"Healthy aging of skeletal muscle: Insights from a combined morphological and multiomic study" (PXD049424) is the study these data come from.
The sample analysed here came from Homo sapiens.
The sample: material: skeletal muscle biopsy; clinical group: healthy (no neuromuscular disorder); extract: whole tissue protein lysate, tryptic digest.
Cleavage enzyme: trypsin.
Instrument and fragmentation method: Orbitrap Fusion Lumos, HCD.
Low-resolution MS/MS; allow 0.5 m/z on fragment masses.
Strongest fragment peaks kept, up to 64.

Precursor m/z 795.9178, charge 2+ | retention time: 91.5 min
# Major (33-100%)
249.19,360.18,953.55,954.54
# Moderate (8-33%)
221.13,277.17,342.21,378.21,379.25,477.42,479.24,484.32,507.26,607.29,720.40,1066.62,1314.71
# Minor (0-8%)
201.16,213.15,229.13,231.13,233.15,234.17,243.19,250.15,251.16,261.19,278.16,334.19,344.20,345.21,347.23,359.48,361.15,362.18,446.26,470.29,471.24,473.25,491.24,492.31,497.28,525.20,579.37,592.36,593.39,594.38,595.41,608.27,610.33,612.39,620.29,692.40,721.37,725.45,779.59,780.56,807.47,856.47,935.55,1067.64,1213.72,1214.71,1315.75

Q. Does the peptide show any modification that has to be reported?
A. No reportable modification.

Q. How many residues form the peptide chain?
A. A total of 13 residues.

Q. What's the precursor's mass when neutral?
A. With 1.00728 as the proton mass, (m/z − 1.00728) × 2 = 1589.821 Da.

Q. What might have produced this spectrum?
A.
* FETFLPMLQHISK [99%]

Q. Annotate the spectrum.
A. 234.17 -> y2 | 249.19 -> a2 | 277.17 -> b2 | 347.23 -> y3 | 360.18 -> b3-H2O | 378.21 -> b3 | 379.25 -> b3 isotope | 477.42 -> y8^2+ | 484.32 -> y4 | 497.28 -> a4 | 507.26 -> b4-H2O | 525.20 -> b4 | 594.38 -> y5-H2O | 595.41 -> y5-NH3 | 607.29 -> y10^2+ | 610.33 -> a5 | 612.39 -> y5 | 620.29 -> b5-H2O | 725.45 -> y6 | 856.47 -> y7 | 935.55 -> y8-H2O | 953.55 -> y8 | 954.54 -> y8 isotope | 1066.62 -> y9 | 1067.64 -> y9 isotope | 1213.72 -> y10 | 1214.71 -> y10 isotope | 1314.71 -> y11 | 1315.75 -> y11 isotope

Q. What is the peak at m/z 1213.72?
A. m/z 1213.72 is y10: the last 10 residues (FLPMLQHISK), charge 1+.